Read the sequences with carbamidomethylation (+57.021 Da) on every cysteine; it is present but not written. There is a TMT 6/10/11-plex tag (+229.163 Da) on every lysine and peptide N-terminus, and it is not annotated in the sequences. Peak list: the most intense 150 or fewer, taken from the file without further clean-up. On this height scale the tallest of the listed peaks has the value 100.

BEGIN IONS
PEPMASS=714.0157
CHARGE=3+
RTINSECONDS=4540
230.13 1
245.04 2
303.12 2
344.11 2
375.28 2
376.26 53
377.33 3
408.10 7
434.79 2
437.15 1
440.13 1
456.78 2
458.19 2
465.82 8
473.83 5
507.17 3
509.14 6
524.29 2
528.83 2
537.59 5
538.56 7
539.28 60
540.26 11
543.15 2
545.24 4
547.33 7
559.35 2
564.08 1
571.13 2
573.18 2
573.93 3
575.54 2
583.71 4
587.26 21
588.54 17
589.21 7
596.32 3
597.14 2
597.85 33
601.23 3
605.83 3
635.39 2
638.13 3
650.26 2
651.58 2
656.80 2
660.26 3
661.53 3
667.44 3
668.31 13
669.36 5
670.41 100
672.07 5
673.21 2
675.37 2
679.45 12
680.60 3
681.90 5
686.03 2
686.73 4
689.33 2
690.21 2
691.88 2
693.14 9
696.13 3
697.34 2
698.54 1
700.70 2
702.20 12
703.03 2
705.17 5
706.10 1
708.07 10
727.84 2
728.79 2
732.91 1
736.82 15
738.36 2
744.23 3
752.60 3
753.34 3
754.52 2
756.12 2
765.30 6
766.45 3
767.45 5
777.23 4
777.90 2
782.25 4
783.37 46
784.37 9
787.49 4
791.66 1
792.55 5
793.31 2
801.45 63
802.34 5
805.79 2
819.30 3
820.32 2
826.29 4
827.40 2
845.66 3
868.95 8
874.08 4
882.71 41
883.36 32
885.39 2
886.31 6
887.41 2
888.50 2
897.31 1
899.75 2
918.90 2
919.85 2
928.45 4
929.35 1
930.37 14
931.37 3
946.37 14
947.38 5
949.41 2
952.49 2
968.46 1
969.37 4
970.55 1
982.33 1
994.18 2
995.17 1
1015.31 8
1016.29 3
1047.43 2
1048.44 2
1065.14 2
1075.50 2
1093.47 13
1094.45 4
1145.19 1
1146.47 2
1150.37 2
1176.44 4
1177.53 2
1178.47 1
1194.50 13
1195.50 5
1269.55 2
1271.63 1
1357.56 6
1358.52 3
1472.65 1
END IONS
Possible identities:
#1 NNEPVM(+15.99)YTYDEYK - very strong
Calculated monoisotopic mass: 2139.0236 Da | Precursor mass error: +0.8 ppm | Explained intensity: 60% | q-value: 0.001 | Protein match: Collagen alpha-1(VIII) chain (COL8A1, P27658) | Location: 681-693 | Order not shown by the fragments: N1-E3, V5-M6, Y9-D10
Assignments: b(9)-H2O 2+ or y(8)-H2O 2+ at 670.41, b(11) 2+ at 801.45, y(2) at 539.28, y(1) at 376.26, y(4) or b(5) at 783.37, b(12) 2+ at 882.71, b(8) 2+ at 597.85, b(3) at 587.26, b(10) 2+ at 736.82, b(6) at 930.37, y(5) at 946.37, b(7) at 1093.47, b(8) at 1194.50, y(3) at 668.31, y(8) 2+ or b(9) 2+ at 679.45, y(2) isotope at 540.26, precursor-H2O 3+ at 708.07, b(6) 2+ at 465.82, b(7) 2+ at 547.33, y(3) isotope at 669.36, y(5) isotope at 947.38, b(8) isotope at 1195.50, y(5)-H2O at 928.45, b(7) isotope at 1094.45, b(6) isotope at 931.37, y(1) isotope at 377.33, y(7) 2+ at 605.83, y(6) at 1047.43, y(6) 2+ at 524.29, y(9) 2+ at 728.79, y(6) isotope at 1048.44, y(5)-H2O isotope at 929.35

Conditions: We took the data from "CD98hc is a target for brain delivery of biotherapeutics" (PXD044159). The biological material was derived from Homo sapiens. The study engineers an Fc-based transport vehicle binding CD98hc (SLC3A2) to carry antibodies across the blood-brain barrier, and characterises its kinetics and biodistribution in knock-in mice and cynomolgus monkeys. These runs are TMT-multiplexed proteomics of isolated brain vessels (capillaries), likely used to profile membrane transporter targets such as CD98hc at the blood-brain barrier. The runs are two TMT sets, each split into 8 high-pH fractions. Proteolytic enzyme: trypsin. Note that the data were acquired on Orbitrap Fusion with CID fragmentation. Fragment masses are of low resolution, good to about 0.5 m/z.